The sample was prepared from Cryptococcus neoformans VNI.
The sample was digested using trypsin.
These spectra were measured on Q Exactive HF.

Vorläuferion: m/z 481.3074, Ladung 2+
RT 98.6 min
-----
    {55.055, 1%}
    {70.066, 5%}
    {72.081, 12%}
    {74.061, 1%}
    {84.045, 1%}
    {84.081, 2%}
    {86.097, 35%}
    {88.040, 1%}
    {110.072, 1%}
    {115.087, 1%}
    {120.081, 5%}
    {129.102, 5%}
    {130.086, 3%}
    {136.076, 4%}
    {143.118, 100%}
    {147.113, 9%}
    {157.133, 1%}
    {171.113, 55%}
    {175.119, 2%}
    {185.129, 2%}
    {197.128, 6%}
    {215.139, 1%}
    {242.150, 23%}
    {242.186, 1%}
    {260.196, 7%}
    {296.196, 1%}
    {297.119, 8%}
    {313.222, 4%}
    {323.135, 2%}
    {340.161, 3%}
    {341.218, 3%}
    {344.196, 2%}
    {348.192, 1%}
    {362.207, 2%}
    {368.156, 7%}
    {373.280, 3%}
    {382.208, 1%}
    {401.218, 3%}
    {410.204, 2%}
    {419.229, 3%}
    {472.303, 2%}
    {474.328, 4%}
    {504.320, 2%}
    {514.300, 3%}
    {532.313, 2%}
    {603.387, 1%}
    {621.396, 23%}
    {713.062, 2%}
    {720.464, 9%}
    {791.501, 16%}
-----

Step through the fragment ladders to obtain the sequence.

Taking the precursor at m/z 481.3074 with its charge of 2+, we get a neutral mass of 960.600 Da.

Stepping through the y ions from the C-terminus, beginning from water plus a proton (19.018):
y1 147.113: +128.095 = K
y2 260.196: +113.083 = L/I
y3 373.280: +113.084 = L/I
y4 474.328: +101.048 = T
y5 621.396: +147.068 = F
y6 720.464: +99.068 = V
y7 791.501: +71.037 = A
Going from the last y ion to the whole peptide (MH+): 170.11 = a gap consistent with A + V, or G + L/I

Here is the b series, read from the N-terminus and starting from a proton (1.007):
b2 171.113: +170.106 = a gap consistent with A + V, or G + L/I
b3 242.150: +71.037 = A
b4 341.218: +99.068 = V

These steps get as far as (170.106 Da)AVFTLLK, leaving the gaps open. I and L are not distinguished.

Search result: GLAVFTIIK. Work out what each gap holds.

170.106 Da is GL, whose residues add up to 170.106.
Its calculated mass is 960.601 Da, and the precursor gives 960.600.

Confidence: 99%
Assigned peaks: 143.118 [a2+], 171.113 [b2+], 86.097 [imm. L/I], 621.396 [y5+], 242.150 [b3+], 791.501 [y7+], 72.081 [imm. V], 720.464 [y6+], 147.113 [y1+], 260.196 [y2+], 197.128 [internal-TI-H2O], 129.102 [y1-H2O+], 120.081 [imm. F], 474.328 [y4+], 313.222 [a4+], 373.280 [y3+], 341.218 [b4+], 419.229 [internal-AVFT], 130.086 [y1-NH3+], 344.196 [internal-FTI-H2O], 472.303 [precursor-H2O++], 84.081 [imm. K-NH3], 185.129 [internal-LA], 362.207 [internal-FTI], 157.133 [internal-LA-CO], 348.192 [internal-VFT], 603.387 [y5-H2O+], 74.061 [imm. T], 215.139 [internal-TI], 242.186 [y2-H2O+]